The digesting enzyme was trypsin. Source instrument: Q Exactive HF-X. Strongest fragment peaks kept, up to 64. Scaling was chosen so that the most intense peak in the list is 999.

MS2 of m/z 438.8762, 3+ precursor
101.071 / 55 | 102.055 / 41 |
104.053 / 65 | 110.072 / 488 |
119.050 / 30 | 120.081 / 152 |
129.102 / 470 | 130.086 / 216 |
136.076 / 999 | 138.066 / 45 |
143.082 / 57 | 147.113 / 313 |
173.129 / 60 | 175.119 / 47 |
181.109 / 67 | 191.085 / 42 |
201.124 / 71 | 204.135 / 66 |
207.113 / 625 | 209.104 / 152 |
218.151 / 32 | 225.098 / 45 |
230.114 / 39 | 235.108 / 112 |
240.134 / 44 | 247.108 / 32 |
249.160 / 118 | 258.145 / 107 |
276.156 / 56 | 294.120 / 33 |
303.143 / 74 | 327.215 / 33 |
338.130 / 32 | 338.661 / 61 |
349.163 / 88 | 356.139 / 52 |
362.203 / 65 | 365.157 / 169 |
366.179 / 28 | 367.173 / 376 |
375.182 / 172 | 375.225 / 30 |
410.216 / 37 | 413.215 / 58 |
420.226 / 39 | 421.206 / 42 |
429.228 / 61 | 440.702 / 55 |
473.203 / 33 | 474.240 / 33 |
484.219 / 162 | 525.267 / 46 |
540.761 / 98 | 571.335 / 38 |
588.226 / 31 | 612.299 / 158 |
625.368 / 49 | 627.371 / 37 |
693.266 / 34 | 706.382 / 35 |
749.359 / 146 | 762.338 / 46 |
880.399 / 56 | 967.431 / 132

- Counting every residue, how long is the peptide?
  11 residues in total.

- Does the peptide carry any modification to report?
  No, none to report.

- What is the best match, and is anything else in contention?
  AYISMHSYSQK - 99%

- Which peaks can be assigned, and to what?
  147.11,y1
362.20,y3
525.27,y4
612.30,y5
749.36,y6
375.18,y6++
880.40,y7
440.70,y7++
967.43,y8
484.22,y8++
540.76,y9++
235.11,b2
129.10,y1-H2O
130.09,y1-NH3
258.15,y2-NH3
366.18,y6-H2O++
207.11,a2
173.13,internal IS-CO
201.12,internal IS
225.10,internal HS
338.13,internal SMH-H2O
356.14,internal SMH
101.07,immonium Q
104.05,immonium M
110.07,immonium H
136.08,immonium Y

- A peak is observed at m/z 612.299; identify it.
  m/z 612.299, ion y5, the last 5 residues (SYSQK), charge 1+.